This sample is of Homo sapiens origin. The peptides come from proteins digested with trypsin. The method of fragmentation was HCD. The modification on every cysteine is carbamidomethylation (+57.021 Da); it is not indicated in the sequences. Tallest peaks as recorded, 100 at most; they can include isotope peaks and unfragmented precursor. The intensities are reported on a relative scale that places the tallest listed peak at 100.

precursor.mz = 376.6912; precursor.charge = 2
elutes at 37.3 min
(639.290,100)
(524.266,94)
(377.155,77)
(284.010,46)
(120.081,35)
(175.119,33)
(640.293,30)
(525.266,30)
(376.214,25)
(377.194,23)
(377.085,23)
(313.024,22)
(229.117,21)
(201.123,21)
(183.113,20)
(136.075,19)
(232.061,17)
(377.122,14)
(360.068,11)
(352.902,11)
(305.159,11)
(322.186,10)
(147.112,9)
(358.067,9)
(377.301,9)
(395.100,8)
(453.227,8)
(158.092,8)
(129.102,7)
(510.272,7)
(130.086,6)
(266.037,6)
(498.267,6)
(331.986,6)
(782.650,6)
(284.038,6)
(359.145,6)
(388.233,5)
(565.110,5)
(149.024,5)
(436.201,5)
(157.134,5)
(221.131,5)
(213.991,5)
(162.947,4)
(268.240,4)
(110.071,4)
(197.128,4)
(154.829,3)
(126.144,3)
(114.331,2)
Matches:
- LDAMFR - 0.99
Chemical formula: C33H53N9O9S
Calculated monoisotopic mass: 751.3687 Da
Error: -1.1 ppm
Precursor neutral mass: 751.368 Da
What each peak is:
| m/z | ion |
|---|---|
| 120.081 | Imm-F |
| 158.092 | y1-NH3 |
| 175.119 | y1 |
| 201.123 | a2 |
| 229.117 | b2 |
| 305.159 | y2-NH3 |
| 322.186 | y2 |
| 436.201 | y3-NH3 |
| 453.227 | y3 |
| 524.266 | y4 |
| 525.266 | y4 13C |
| 639.290 | y5 |
| 640.293 | y5 13C |